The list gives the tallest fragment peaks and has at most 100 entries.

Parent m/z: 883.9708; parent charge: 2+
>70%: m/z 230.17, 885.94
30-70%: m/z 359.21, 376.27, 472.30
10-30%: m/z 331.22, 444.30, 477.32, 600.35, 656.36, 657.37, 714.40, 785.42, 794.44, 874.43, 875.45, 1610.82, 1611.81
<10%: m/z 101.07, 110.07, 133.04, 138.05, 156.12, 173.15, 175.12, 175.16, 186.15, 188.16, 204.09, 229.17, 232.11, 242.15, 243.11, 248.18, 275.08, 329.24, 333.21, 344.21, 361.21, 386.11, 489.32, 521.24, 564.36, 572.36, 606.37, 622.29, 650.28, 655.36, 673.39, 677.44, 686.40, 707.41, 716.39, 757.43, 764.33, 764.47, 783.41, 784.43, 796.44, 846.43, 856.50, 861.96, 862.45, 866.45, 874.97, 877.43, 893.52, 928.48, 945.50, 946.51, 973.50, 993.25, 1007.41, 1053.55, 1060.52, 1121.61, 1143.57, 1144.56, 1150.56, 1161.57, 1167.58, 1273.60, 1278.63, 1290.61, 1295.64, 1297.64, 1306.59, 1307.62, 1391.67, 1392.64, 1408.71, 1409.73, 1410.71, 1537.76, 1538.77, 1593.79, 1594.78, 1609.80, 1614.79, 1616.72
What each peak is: [(101.07, "imm Q"), (133.04, "imm C(cam)"), (230.17, "intact tag"), (242.15, "int. IQ"), (243.11, "int. QN"), (275.08, "int. NC[Carbamidomethyl]"), (331.22, "a1"), (359.21, "b1"), (376.27, "y1"), (444.30, "a2"), (472.30, "b2"), (477.32, "y2"), (572.36, "a3"), (600.35, "b3"), (606.37, "y3"), (686.40, "a4"), (707.41, "y4"), (714.40, "b4"), (794.44, "y5"), (846.43, "a5"), (874.43, "b5"), (874.97, "p-H2O++"), (875.45, "p-NH3++"), (893.52, "y6"), (945.50, "a6"), (973.50, "b6"), (1053.55, "y7"), (1060.52, "b7"), (1143.57, "b8-H2O"), (1144.56, "b8-NH3"), (1150.56, "y8-NH3"), (1161.57, "b8"), (1167.58, "y8"), (1273.60, "b9-NH3"), (1278.63, "y9-NH3"), (1290.61, "b9"), (1295.64, "y9"), (1391.67, "b10"), (1408.71, "y10")]
Proposed peptide: [TMT6plex]-EIQNC[Carbamidomethyl]VSTETK[TMT6plex], 0.99
Formula: C68[13C]8H129N17[15N]2O26S
Calculated mass: 1765.9286 Da
Error: -0.9 ppm
Share of listed intensity explained: 55%
Cleavages seen: 10 of 10
Observed mass: 1765.927 Da
Order taken from the database: none

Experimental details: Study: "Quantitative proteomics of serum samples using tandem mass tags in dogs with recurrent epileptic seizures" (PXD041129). organism=Canis lupus. Conditions of this sample: material: serum. Proteolysis was carried out with trypsin. Recorded on Q Exactive.